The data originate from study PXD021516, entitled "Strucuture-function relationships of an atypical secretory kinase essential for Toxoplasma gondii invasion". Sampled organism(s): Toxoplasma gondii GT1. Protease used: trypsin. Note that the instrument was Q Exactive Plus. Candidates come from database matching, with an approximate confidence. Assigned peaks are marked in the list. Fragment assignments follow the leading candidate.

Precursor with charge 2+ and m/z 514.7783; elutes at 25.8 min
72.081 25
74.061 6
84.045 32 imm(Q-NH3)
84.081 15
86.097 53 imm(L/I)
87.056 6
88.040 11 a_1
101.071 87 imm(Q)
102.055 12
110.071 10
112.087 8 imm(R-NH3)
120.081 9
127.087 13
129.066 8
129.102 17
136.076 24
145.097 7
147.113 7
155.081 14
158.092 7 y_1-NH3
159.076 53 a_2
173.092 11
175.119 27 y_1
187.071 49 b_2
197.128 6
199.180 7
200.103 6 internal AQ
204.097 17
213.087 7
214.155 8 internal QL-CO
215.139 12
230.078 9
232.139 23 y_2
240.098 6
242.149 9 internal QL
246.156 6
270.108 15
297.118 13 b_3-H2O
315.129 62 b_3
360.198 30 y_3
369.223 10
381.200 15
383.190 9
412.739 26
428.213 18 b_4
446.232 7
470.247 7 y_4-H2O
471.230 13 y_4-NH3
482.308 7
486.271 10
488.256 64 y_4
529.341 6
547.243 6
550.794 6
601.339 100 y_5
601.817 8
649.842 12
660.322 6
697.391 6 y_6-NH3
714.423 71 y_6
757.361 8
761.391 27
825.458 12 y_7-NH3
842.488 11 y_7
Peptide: DAQLLQQGR
Match confidence: 0.99
Elemental formula: C42H73N15O15
Bond coverage: 7 of 8
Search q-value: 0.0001
Protein: Protein SEY1 homolog (TGGT1_314970, S7ULG7)
Position in protein: 732-740
Organism: Toxoplasma gondii
Measured neutral mass: 1027.542 Da
Order not fixed by the main ion series: D1-A2